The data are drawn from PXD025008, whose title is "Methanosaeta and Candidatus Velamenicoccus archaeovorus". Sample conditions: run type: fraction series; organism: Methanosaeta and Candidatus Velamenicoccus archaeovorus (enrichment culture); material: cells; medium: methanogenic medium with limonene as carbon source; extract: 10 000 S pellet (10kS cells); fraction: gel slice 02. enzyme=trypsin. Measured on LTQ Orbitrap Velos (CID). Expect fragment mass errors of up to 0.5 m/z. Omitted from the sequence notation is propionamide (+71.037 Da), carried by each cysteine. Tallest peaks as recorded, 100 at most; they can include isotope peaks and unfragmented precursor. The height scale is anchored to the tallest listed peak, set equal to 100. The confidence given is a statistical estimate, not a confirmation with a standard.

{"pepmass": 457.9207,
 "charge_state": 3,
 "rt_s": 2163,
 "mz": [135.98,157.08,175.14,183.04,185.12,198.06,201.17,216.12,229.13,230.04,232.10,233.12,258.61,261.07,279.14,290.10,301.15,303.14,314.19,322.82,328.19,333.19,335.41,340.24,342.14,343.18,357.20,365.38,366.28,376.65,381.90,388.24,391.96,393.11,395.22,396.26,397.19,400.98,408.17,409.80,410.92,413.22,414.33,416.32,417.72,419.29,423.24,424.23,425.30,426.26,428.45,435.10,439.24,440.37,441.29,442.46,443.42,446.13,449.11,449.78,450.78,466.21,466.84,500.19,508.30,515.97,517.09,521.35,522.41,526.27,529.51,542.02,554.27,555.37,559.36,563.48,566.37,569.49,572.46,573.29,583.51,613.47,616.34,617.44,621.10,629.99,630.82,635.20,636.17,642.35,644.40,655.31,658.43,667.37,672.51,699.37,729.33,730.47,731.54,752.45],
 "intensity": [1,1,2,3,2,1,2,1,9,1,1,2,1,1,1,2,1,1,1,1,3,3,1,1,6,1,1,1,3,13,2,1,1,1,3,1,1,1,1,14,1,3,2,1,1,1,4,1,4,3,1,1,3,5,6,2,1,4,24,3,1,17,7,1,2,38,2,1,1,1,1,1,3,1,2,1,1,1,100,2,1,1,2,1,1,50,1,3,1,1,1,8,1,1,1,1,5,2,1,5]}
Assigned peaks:
b2: 229.13
b3: 342.14
y6²⁺: 366.28
y7²⁺: 409.80
b4-H2O: 423.24
b4-H2O 13C: 424.23
b4: 441.29
b4 13C: 442.46
y8²⁺: 466.21
y9²⁺ or y4: 515.97
b5: 554.27
b5 13C: 555.37
y10²⁺: 572.46
y11²⁺: 629.99
Top candidate: IDLVISSKPEDR, probability 0.99
Modified residues: none | Bonds covered: 6 of 11 | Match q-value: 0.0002 | Measured neutral mass: 1370.740 Da